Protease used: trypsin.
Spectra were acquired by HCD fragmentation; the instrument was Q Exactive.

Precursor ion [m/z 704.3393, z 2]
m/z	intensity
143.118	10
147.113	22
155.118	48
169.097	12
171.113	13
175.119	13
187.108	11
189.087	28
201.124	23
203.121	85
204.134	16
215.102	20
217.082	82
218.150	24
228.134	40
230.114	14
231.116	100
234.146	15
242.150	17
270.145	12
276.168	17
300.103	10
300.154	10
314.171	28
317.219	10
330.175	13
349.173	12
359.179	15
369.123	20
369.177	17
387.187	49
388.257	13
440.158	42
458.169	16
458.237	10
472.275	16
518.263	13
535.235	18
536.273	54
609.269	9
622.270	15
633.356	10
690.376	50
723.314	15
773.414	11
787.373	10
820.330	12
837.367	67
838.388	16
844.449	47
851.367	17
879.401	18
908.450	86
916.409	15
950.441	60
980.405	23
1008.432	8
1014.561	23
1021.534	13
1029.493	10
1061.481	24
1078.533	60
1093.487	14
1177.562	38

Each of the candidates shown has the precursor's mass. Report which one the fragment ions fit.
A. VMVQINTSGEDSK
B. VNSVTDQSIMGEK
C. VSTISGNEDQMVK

(A)
b and y ions matched in the spectrum: 11 for A, 1 for B and 2 for C.

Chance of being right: 0.90
Peak annotations: [(231.116, "b2"), (203.121, "a2"), (837.367, "y8"), (950.441, "y9"), (1177.562, "y11"), (1061.481, "y10-NH3"), (147.113, "y1"), (535.235, "y5"), (723.314, "y7"), (622.270, "y6"), (234.146, "y2"), (349.173, "y3"), (820.330, "y8-NH3"), (458.237, "b4")]
Apparently also in the isolation window: VDVLENQAM[Oxidation]DTR (2+), giving y1 175.119, b2 215.102, y2 276.168, b3 314.171, y5 609.269, y7 851.367, y8 980.405, y9 1093.487